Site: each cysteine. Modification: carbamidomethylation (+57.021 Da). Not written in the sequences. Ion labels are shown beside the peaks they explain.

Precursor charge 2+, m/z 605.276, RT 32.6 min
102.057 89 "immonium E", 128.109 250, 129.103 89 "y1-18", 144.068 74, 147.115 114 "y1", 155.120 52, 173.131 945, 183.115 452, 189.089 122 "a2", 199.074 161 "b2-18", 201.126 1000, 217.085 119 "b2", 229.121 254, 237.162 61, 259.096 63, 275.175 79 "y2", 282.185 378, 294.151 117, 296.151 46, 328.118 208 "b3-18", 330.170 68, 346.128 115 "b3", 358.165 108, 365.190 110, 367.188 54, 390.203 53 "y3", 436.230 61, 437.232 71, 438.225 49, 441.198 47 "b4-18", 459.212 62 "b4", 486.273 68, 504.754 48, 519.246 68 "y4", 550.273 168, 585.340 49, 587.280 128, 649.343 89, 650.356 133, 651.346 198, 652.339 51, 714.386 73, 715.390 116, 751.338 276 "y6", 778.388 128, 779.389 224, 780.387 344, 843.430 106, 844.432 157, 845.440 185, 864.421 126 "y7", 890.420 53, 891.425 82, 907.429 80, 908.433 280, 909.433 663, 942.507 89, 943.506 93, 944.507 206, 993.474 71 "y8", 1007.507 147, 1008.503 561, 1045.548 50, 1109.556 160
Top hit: DTEITMEDQK (99%)
Elemental formula: C48H80N12O22S; Monoisotopic mass: 1208.5231 Da; Observed mass: 1208.537 Da; Order not fixed by the main ion series: D1-T2, T5-M6
Further peaks fit a co-eluting peptide: VTVEEVNAAM(+15.99)K, charge 2, m/z 603.81; its peaks: 201.126 is b2, 294.151 is y2, 365.190 is y3, 436.230 is y4, 550.273 is y5, 649.343 is y6, 778.388 is y7, 907.429 is y8

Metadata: The sample: material: bacterial cells; medium: meat simulation medium; time: exponential growth phase. Proteolysis: trypsin. Instrument = Q Exactive HF-X; fragmentation = HCD.